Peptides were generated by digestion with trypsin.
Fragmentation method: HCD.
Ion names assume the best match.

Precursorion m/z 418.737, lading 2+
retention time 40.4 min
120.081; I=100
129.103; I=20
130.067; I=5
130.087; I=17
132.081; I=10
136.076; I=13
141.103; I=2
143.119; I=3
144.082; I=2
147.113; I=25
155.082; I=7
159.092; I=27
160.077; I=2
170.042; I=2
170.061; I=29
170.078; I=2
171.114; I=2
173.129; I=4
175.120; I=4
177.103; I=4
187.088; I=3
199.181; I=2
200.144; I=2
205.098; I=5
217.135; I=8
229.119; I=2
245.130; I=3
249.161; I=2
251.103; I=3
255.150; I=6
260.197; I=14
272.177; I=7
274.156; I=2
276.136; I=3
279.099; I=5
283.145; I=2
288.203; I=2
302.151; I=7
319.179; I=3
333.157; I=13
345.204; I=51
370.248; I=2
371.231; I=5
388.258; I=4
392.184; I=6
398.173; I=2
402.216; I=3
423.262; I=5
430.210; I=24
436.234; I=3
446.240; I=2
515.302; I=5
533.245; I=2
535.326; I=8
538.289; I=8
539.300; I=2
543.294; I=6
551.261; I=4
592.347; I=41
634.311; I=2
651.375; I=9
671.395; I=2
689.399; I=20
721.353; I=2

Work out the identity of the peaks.
- y1 +K, 147.113
- y2 +I, 260.197
- y3 +Q, 388.258
- y4 +F, 535.326
- y5 +G, 592.347
- y6 +P, 689.399
- y6²⁺, 345.204
- b2 +FP, 245.130
- b3 +G, 302.151
- y1-H2O, 129.103
- y1-NH3, 130.087
- y3-H2O, 370.248
- y3-NH3, 371.231
- a2, 217.135
- a3, 274.156
- int PG, 155.082
- int GF-CO, 177.103
- int GF, 205.098
- int FQ, 276.136
- int GFQ, 333.157
- int PGFQ, 430.210
- int GFQI, 446.240
- int PGFQI, 543.294
- F immonium, 120.081

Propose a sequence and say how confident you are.
FPGFQIK
Confidence: secure, 99%

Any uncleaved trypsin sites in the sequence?
None were missed.

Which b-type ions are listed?
b2 and b3.

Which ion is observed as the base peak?
m/z 120.081 is labelled F immonium, which refers to the immonium ion of phenylalanine.